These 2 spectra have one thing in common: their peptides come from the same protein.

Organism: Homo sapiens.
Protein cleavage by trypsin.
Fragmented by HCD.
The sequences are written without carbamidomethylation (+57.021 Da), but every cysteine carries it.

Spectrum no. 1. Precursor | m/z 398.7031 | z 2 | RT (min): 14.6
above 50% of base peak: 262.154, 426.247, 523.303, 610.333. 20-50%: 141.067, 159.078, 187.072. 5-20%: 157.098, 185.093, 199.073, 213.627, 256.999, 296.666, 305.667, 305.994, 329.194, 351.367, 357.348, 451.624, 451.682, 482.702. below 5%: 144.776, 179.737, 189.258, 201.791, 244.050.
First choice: GESPPGPR
Probability correct: 98%
Runners-up: -
Matched peaks: y4 = 426.247 | y6 = 610.333 | y5 2+ = 262.154 | y5 = 523.303 | b2 = 187.072 | a2 = 159.078 | y6-H2O 2+ = 296.666 | int. SP-CO = 157.098 | y3 = 329.194 | y4 2+ = 213.627 | int. SP = 185.093 | y6 2+ = 305.667

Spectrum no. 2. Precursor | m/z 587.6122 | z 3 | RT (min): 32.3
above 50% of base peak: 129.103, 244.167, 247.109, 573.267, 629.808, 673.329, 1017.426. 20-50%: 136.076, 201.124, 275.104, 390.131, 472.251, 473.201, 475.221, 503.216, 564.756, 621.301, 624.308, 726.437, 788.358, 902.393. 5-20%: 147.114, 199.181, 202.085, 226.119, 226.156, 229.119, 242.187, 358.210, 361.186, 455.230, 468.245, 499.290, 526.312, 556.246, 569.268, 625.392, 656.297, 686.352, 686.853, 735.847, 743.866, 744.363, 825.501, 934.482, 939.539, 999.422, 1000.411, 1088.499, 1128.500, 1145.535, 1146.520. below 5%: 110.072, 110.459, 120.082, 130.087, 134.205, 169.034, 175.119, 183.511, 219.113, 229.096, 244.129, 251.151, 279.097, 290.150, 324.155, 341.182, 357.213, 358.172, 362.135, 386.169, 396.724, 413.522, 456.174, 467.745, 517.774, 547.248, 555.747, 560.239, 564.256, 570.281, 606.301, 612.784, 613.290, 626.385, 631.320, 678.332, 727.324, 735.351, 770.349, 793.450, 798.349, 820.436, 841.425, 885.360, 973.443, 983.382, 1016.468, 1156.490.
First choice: (-17.03)-QYDIIKDNDSNNNPK
Probability correct: 99%
Runners-up: -
Matched peaks: a2 = 247.109 | y1-H2O = 129.103 | y10 2+ = 573.267 | y11 2+ = 629.808 | y9 = 1017.426 | y2 = 244.167 | y6 = 673.329 | a4 = 475.221 | b3 = 390.131 | int. DI-CO = 201.124 | b2 = 275.104 | Y immonium = 136.076 | y11-NH3 2+ = 621.301 | y8 = 902.393 | y10-NH3 2+ = 564.756 | b4 = 503.216 | y4 = 472.251 | y7 = 788.358 | int. KDND = 473.201 | y9-NH3 = 1000.411 | y3 = 358.210 | int. IK = 242.187 | y13 2+ M+1 = 744.363 | y5-NH3 = 569.268 | b9 = 1088.499 | y13 2+ = 743.866 | int. DI = 229.119 | int. SN = 202.085 | y10 = 1145.535 | y1 = 147.114 | y12 2+ M+1 = 686.853 | y6-NH3 = 656.297 | y4-NH3 = 455.230 | y12 2+ = 686.352 | y2-H2O = 226.156 | y9-H2O = 999.422 | y10-NH3 = 1128.500 | y10-H2O 2+ = 564.256 | a3 = 362.135 | y7-H2O = 770.349 | y3-NH3 = 341.182 | int. NN = 229.096 | y13-NH3 2+ = 735.351 | int. KDN = 358.172 | y1-NH3 = 130.087 | int. KD = 244.129 | int. IKD = 357.213 | y7-NH3 2+ = 386.169 | int. YD = 279.097

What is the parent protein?
Fibronectin type III domain-containing protein 4 (FNDC4, Q9H6D8).

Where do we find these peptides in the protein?
GESPPGPR (125-132), QYDIIKDNDSNNNPK (190-204).

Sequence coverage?
23 out of 234 residues (10%).